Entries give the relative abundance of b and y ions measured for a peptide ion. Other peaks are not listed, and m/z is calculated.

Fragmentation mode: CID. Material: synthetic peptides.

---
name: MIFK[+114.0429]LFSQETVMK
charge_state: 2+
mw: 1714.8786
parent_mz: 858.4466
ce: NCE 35
peak_mz: [1569.780,1471.761,1438.740,1339.672,1324.693,1238.624,1109.581,1082.555,981.523,969.471,894.491,822.403,792.926,785.394,747.422,736.384,735.371,719.874,670.339,662.850,634.338,607.312,555.294,491.265,485.239,478.269,447.749,411.705,392.200,377.222,368.189,278.153,245.132]
I: [13,9,28,13,14,14,9,76,16,100,35,92,22,5,63,98,25,8,6,20,28,20,3,1,5,20,1,3,7,9,1,17,2]
label: ["b12","y11","b11","b10","y10","b9","b8","y9","b7","y8","b6","y7","y12(2+)","b12(2+)","b5","y11(2+)","y6","b11(2+)","b10(2+)","y10(2+)","b4","y5","b8(2+)","b7(2+)","y8(2+)","y4","b6(2+)","y7(2+)","b3","y3","y6(2+)","y2","b2"]

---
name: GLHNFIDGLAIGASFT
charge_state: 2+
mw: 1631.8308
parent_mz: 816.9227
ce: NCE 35
peak_mz: [1366.711,1325.674,1279.679,1211.631,1208.642,1151.621,1064.562,1038.537,967.500,951.478,854.416,836.451,797.394,788.412,779.430,757.394,731.870,683.859,682.367,666.346,640.343,604.825,595.309,576.314,569.283,519.772,484.253,482.225,425.203,422.215,354.166,267.134]
I: [12,1,31,2,8,100,4,46,44,9,2,6,15,9,4,70,5,18,23,35,15,4,31,3,5,2,1,19,1,1,4,6]
label: ["b14","y13","b13","y12","b12","b11","y11","b10","b9","y10","b8","y9","b7","y15(2+)","y8","b15(2+)","y14(2+)","b14(2+)","b6","y7","b13(2+)","b12(2+)","y6","b11(2+)","b5","b10(2+)","b9(2+)","y5","y4","b4","y3","y2"]

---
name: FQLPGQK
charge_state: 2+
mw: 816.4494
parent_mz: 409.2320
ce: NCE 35
peak_mz: [671.351,670.388,543.293,542.330,429.246,389.218,332.193,276.134]
I: [4,5,37,100,49,21,2,65]
label: ["b6","y6","b5","y5","y4","b3","y3","b2"]

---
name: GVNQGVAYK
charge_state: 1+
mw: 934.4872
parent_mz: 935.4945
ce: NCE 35
peak_mz: [878.473,789.389,779.405,665.362,626.326,555.289,537.303,480.282,456.220,399.199,381.213,310.176,271.140]
I: [1,48,100,22,23,16,70,26,5,14,42,10,2]
label: ["y8","b8","y7","y6","b7","b6","y5","y4","b5","b4","y3","y2","b3"]

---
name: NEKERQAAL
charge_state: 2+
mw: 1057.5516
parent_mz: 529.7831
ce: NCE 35
peak_mz: [944.516,927.464,856.427,815.473,785.390,687.378,657.331,558.336,501.230,472.762,464.236,428.717,408.240,402.235,393.199,372.188,329.169,251.119,244.093,203.139]
I: [1,9,6,23,3,26,3,13,53,43,100,16,35,3,6,4,1,2,10,6]
label: ["y8","b8","b7","y7","b6","y6","b5","y5","b4","y8(2+)","b8(2+)","b7(2+)","y7(2+)","y4","b6(2+)","b3","b5(2+)","b4(2+)","b2","y2"]

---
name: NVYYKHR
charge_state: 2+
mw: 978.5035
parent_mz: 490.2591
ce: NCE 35
peak_mz: [805.399,766.399,668.340,603.336,540.245,440.273,433.238,383.703,377.182,312.178,302.172,214.119,175.119]
I: [2,100,4,46,10,22,19,85,28,42,1,17,12]
label: ["b6","y5","b5","y4","b4","y3","y6(2+)","y5(2+)","b3","y2","y4(2+)","b2","y1"]

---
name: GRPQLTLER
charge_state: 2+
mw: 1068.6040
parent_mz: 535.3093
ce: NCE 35
peak_mz: [895.500,856.489,766.457,759.436,653.373,631.377,552.325,518.293,506.799,448.253,439.241,428.748,417.246,383.732,304.162,214.130,175.119]
I: [59,100,14,4,7,14,5,15,5,3,4,36,4,2,3,20,20]
label: ["b8","y7","b7","y6","b6","y5","b5","y4","y8(2+)","b8(2+)","b4","y7(2+)","y3","b7(2+)","y2","b2","y1"]